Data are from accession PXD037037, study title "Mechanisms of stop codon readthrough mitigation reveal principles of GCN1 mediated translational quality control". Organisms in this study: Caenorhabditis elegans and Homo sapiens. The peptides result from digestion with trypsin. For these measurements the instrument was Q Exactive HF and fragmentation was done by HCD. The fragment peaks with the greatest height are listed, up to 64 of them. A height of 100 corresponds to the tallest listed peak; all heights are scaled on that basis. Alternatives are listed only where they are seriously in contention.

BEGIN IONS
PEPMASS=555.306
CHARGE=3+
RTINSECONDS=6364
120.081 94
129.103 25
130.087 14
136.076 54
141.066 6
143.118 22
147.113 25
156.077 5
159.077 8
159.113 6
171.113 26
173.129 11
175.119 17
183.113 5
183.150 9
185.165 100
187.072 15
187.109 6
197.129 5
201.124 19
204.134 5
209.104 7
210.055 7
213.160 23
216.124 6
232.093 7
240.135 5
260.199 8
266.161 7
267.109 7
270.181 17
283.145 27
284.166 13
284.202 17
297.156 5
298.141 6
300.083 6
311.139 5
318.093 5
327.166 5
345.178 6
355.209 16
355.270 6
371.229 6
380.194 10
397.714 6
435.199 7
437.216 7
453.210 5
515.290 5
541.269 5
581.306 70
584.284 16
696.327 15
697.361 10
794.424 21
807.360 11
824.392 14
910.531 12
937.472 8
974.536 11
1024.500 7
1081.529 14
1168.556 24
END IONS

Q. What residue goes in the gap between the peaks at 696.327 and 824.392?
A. The difference is 128.065, which corresponds to glutamine (Q), residue mass 128.059.

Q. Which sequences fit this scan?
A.
  VIGLLSGSLQDPEAHK, probability 99%

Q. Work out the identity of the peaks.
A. 129.103 (y1-H2O), 130.087 (y1-NH3), 147.113 (y1), 185.165 (a2), 213.160 (b2), 232.093 (int(SGS)), 266.161 (y2-H2O), 270.181 (b3), 298.141 (int(PEA)), 345.178 (int(LSGS)), 355.209 (y3), 371.229 (int(GLLS)), 435.199 (int(PEAH)), 541.269 (y10^2+), 581.306 (y5), 696.327 (y6), 807.360 (y7-NH3), 824.392 (y7), 937.472 (y8), 1024.500 (y9), 1081.529 (y10), 1168.556 (y11)

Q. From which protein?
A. Proteasome component Ecm29 N-terminal domain-containing protein (ecps-1, Q18983, Caenorhabditis elegans), residues 827 to 842.

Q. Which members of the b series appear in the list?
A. b2 and b3.

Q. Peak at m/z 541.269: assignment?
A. m/z 541.269 is due to y10^2+, that is, the last 10 residues (GSLQDPEAHK), charge 2+.